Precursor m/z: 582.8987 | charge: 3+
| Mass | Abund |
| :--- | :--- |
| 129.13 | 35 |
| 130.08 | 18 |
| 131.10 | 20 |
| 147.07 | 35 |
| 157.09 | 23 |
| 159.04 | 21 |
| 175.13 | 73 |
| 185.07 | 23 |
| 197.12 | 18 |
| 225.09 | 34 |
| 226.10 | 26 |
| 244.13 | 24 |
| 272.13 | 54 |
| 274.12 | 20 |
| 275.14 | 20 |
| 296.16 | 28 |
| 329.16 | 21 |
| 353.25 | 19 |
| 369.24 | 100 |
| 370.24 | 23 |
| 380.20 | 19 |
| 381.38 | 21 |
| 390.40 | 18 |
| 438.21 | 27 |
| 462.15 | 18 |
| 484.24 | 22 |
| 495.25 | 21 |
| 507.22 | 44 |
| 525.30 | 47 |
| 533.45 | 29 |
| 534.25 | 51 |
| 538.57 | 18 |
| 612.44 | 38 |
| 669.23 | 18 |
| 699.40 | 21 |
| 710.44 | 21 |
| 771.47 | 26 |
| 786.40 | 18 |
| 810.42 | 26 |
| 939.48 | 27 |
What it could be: no reliable match

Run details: Taxon: Mus musculus. The instrument used was Orbitrap Fusion Lumos. Low-resolution MS/MS; allow 0.5 m/z on fragment masses.